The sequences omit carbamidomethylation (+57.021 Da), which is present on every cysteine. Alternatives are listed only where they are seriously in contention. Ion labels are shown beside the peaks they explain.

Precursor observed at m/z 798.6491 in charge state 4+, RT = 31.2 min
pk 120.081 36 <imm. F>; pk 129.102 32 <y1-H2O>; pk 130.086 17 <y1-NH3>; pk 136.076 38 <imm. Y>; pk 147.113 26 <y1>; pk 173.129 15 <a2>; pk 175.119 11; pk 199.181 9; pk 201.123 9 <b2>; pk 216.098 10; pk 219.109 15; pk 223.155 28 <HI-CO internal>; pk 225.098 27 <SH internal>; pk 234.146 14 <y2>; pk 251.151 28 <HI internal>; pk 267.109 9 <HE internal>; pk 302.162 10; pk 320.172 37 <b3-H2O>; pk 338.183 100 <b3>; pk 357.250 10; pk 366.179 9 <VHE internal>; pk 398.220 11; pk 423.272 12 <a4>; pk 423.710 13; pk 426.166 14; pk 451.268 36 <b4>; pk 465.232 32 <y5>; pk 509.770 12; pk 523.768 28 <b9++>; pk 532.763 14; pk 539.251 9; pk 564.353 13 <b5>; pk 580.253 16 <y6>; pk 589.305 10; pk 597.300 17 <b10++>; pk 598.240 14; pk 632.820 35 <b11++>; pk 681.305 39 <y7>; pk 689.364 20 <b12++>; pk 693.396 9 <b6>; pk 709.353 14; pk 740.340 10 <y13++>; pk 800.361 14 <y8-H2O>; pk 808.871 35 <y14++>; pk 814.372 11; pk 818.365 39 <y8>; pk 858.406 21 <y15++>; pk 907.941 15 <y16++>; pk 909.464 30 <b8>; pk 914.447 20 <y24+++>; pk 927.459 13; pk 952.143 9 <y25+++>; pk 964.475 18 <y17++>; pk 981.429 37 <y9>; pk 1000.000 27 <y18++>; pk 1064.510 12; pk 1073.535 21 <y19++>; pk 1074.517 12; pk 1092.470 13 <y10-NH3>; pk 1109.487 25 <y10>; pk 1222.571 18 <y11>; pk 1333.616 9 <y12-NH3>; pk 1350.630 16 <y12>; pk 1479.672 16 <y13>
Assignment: LSHILETDHFALVVHEQIQYHTDGSSSK
Est. probability: 99%
Elemental formula: C141H215N39O46
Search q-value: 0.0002
Protein match: Cystathionine beta-synthase (CBS, A0A8V0Y6C9)
Position in protein: 526-553
Precursor neutral mass: 3190.567 Da
Residues whose order the peaks leave open: L1-S2, T7-D8, G24-S26

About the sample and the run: The sample is from Gallus gallus. Culture cell pellets washed in PBS, lysed in SDS buffer, SDS-PAGE with in-gel trypsin digestion, C18 stage-tip cleanup; label-free LC-MS/MS on Orbitrap; protein-SIP analysis with Sipros4. Experimental condition: material: enrichment culture cell pellet from caecal digesta; treatment: 13C-labelled myo-inositol, 1 mM; dose: 1 mM; time: 8 hour incubation; medium: anaerobic minimal medium, 39 °C. Digest: trypsin. MS2 spectra: HCD, acquired on Q Exactive HF.